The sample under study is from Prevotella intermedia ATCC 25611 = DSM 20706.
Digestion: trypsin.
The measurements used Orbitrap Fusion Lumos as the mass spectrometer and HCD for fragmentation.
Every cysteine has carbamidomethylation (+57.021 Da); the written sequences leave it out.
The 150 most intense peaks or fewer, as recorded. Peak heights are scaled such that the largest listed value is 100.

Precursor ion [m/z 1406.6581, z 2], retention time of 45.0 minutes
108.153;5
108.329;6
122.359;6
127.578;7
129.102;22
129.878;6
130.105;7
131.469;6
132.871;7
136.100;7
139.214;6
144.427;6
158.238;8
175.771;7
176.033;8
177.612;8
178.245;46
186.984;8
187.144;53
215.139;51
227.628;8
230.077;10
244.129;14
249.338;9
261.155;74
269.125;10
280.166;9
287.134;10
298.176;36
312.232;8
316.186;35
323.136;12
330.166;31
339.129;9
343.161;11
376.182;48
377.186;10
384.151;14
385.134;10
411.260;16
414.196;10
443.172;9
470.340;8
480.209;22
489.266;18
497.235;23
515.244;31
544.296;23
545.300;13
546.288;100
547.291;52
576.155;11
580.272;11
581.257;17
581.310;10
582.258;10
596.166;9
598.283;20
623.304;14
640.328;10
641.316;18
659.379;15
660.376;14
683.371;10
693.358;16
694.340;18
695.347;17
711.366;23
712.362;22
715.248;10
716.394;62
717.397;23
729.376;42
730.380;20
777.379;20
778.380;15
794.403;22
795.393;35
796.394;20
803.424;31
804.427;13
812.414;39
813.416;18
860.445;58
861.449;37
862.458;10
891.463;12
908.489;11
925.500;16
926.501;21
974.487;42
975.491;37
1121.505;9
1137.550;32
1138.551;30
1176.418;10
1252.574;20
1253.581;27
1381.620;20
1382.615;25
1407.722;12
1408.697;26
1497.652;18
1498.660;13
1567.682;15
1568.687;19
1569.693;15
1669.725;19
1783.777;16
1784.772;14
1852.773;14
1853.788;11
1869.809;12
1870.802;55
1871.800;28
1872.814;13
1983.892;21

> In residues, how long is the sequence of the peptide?
27 residues.

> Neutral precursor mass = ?
2811.302 Da. Working: subtract the proton mass 1.00728 from the m/z, then multiply by 2.

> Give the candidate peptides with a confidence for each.
TLTLDNATISNTADEDYNGSGIGIDNK
Confidence in the match: 99%
Close rivals: none found

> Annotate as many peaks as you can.
y2: 261.155
y3: 376.182
y4: 489.266
y5: 546.288
y7: 716.394
y8: 803.424
y9: 860.445
y10: 974.487
y11: 1137.550
y12: 1252.574
y13: 1381.620
y15: 1567.682
y18: 1869.809
b2: 215.139
b3: 316.186
b5: 544.296
b7: 729.376
y1-H2O: 129.102
y2-NH3: 244.129
y18-NH3: 1852.773
b3-H2O: 298.176
b4-H2O: 411.260
b6-H2O: 640.328
b6-NH3: 641.316
b7-H2O: 711.366
b8-H2O: 812.414
b9-H2O: 925.500
a2: 187.144
int. DN: 230.077
int. NAT-H2O: 269.125
int. NAT: 287.134
int. TLD: 330.166
int. LDN: 343.161
int. LDNA: 414.196
y3+i: 377.186
b5+i: 545.300
y5+i: 547.291
y7+i: 717.397
b7+i: 730.380
y8+i: 804.427
b8-H2O+i: 813.416
y9+i: 861.449
y9+2i: 862.458
y10+i: 975.491
y11+i: 1138.551
y12+i: 1253.581
y13+i: 1382.615
y15+i: 1568.687
y15+2i: 1569.693
y18-NH3+i: 1853.788

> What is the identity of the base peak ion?
Peak m/z 546.288 -> y5: the last 5 residues (GIDNK), charge 1+.

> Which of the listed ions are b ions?
b2, b3, b5 and b7.